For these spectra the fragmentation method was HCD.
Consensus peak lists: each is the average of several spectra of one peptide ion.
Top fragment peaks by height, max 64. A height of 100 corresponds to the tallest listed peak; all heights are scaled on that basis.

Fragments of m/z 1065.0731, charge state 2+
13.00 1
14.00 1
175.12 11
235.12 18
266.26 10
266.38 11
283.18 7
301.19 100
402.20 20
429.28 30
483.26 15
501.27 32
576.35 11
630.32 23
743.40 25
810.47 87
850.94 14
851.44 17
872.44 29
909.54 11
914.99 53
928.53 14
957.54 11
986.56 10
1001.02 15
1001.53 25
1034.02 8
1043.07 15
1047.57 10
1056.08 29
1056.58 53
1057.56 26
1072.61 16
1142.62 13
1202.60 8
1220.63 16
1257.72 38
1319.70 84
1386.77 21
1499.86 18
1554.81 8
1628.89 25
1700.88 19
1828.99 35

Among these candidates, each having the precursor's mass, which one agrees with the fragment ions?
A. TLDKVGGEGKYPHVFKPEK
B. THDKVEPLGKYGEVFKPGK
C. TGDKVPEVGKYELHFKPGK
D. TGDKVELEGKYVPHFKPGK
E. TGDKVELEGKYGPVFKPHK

D

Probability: 99%
Ion assignments: 301.19 y3 | 810.47 y7 | 1319.70 b12 | 1056.58 precursor-17(2+) | 914.99 b16(2+) | 1257.72 y11 | 1828.99 b16 | 501.27 b5 | 429.28 y4 | 1056.08 precursor-18(2+) | 872.44 b8 | 1057.56 b10 | 1628.89 y14 | 743.40 b7 | 630.32 b6 | 1386.77 y12 | 402.20 b4 | 1700.88 b15 | 1499.86 y13 | 235.12 internal PH | 851.44 b15(2+) 13C | 1220.63 b11 | 1072.61 y9 | 483.26 b5-18 | 850.94 b15(2+) | 928.53 y16(2+) | 576.35 y5 | 909.54 y8 | 283.18 y3-18